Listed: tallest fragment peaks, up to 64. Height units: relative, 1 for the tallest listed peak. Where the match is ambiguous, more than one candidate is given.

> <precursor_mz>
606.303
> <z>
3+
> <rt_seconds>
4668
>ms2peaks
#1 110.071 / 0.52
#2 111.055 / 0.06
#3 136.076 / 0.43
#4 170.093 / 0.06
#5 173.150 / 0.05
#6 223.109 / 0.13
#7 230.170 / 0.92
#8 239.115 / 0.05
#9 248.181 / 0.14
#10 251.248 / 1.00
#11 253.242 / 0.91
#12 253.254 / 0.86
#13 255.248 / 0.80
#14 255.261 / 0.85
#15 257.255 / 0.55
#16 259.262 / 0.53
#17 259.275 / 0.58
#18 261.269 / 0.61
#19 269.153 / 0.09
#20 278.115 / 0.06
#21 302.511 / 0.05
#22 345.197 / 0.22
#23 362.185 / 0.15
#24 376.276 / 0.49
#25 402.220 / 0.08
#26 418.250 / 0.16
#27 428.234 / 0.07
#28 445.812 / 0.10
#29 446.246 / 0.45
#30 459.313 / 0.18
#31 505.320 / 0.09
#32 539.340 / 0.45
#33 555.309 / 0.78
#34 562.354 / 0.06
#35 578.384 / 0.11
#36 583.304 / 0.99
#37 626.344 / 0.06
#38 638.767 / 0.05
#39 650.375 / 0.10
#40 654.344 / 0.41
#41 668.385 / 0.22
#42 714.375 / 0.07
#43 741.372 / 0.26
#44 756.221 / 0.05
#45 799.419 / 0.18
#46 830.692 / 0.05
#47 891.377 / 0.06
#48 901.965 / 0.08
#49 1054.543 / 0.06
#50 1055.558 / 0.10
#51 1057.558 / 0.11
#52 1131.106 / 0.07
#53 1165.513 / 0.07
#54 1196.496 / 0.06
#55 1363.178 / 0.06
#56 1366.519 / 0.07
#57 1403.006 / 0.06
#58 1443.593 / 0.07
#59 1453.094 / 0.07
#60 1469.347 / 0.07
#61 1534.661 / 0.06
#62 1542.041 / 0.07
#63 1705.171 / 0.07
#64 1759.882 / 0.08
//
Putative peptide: (+229.16)-DTHASYNMEYK(+229.16)
Estimated probability: 0.99
Elemental formula: C74[13C]8H123N17[15N]2O25S | Calculated mass: 1815.8867 Da | Intensity explained: 42% | Protein: Vitellogenin domain-containing protein (MGAL_10B034052, A0A8B6EE10) | Location: 590-600 | Taxon: Mytilus galloprovincialis
Fragment annotation: y1 (376.276), y2 (539.340), y3 (668.385), y4 (799.419), b1 (345.197), b2 (446.246), b3 (583.304), b4 (654.344), b5 (741.372), y3-H2O (650.375), b2-H2O (428.234), b5-H2O++ (362.185), a2 (418.250), a3 (555.309), a4 (626.344), immonium H (110.071), immonium Y (136.076), intact tag (230.170)

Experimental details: Organism of origin: Mytilus galloprovincialis. Sample conditions: material: oocytes; multiplexed conditions: seawater control, DMSO 1.5 M, ethylene glycol 1.5 M, each cryoprotectant with flash freezing or monitored slow freezing; fraction: 6. Peptides were produced with trypsin as the protease. The experiment used LTQ Orbitrap Elite as its mass spectrometer.